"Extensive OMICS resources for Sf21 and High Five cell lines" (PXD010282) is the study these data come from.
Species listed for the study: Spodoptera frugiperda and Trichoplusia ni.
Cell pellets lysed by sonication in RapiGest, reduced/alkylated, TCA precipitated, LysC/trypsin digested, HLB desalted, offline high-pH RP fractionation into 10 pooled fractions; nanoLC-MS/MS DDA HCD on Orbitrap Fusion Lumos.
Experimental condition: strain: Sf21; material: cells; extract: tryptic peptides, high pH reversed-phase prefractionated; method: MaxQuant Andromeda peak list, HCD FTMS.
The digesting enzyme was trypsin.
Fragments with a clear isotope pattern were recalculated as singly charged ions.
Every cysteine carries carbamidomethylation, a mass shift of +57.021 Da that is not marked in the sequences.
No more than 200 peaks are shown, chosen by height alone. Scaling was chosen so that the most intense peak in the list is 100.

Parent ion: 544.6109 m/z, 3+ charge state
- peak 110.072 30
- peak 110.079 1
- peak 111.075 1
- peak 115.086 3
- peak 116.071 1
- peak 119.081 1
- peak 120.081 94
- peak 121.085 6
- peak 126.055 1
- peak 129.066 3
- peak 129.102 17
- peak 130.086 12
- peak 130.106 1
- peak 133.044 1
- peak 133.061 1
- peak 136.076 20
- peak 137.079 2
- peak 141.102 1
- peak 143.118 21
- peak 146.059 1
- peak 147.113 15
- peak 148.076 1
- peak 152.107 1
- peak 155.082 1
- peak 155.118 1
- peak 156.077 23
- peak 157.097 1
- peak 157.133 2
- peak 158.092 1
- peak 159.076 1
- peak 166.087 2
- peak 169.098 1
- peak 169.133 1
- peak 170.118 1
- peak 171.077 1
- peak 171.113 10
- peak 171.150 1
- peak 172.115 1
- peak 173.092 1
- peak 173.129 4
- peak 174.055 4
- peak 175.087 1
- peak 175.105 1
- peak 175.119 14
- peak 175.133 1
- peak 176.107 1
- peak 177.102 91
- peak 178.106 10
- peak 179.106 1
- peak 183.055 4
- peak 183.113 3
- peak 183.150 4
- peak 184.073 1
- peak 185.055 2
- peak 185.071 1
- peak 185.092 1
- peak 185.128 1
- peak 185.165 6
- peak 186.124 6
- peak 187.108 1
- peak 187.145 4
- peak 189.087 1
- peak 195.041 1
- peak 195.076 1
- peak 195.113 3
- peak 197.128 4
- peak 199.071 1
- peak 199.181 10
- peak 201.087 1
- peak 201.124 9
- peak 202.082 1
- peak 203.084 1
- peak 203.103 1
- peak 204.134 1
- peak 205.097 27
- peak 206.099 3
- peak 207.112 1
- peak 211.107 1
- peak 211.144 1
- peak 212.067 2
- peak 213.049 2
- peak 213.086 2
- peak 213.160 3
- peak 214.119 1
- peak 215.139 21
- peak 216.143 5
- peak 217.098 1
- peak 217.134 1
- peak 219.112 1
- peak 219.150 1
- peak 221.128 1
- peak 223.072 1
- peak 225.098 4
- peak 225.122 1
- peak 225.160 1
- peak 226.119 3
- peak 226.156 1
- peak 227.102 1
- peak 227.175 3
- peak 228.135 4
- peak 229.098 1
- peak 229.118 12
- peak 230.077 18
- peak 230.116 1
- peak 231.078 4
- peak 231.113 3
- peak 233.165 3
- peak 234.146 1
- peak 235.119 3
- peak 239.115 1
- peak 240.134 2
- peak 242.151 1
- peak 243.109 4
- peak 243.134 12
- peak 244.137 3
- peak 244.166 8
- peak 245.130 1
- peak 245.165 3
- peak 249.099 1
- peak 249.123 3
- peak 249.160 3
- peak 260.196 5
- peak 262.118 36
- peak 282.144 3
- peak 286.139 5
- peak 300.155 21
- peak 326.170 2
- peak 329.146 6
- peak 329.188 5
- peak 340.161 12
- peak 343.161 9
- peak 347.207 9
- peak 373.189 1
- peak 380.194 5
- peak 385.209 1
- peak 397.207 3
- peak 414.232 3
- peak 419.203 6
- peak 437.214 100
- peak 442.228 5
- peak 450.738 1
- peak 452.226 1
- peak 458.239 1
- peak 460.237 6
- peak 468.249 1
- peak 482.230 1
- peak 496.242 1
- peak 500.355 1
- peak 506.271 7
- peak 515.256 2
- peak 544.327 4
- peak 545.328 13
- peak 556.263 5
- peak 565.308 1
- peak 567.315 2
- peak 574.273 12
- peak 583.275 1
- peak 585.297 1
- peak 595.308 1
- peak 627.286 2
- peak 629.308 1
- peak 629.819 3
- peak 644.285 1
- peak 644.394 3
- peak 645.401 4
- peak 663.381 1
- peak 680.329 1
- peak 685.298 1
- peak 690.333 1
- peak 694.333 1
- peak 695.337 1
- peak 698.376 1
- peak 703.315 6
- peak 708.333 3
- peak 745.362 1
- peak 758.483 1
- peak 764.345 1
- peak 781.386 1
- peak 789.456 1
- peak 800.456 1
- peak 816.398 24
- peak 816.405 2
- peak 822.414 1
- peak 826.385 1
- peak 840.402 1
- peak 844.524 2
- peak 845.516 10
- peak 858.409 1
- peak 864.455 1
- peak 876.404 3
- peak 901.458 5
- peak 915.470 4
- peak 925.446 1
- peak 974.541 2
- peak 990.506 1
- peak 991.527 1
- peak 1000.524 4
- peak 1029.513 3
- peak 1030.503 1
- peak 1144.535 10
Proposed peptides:
1. GFGLIDNVLEHPPSH 0.99
Molecular formula: C74H110N20O22 | Calculated mass: 1630.8104 Da | Mass error: +0.3 ppm | Bond coverage: 13 of 14 | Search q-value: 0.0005 | Measured neutral mass: 1630.811 Da | Order not fixed by the main ion series: G1-F2
Annotation:
ion	m/z
Imm-H	110.072
Imm-H M+1	111.075
Imm-F	120.081
Imm-F M+1	121.085
int. GL-CO	143.118
y1	156.077
int. PS-CO	157.097
int. GL	171.113
int. GL M+1	172.115
a2	177.102
a2 M+1	178.106
int. PS	185.092
int. VL-CO	185.165
int. NV-CO	186.124
int. PP	195.113
int. LI-CO	199.181
int. ID-CO	201.124
int. DN-CO	202.082
b2	205.097
b2 M+1	206.099
int. VL	213.160
int. NV	214.119
int. LE-CO	215.139
int. LE-CO M+1	216.143
y4++	219.112
y2-H2O	225.098
int. LE-H2O	225.122
int. LI	227.175
int. ID	229.118
int. DN	230.077
int. HP	235.119
y2	243.109
int. LE	243.134
int. LE M+1	244.137
b3	262.118
int. PPS	282.144
int. DNV	329.146
y3	340.161
y6-H2O++	343.161
int. LEH	380.194
y4-H2O	419.203
y4	437.214
int. IDNV	442.228
y8++	458.239
y9++	515.256
y5-H2O	556.263
y5	574.273
b6-H2O	585.297
y11++	629.308
y6-H2O	685.298
y6	703.315
y7	816.398
y8	915.470
y9	1029.513
y10	1144.535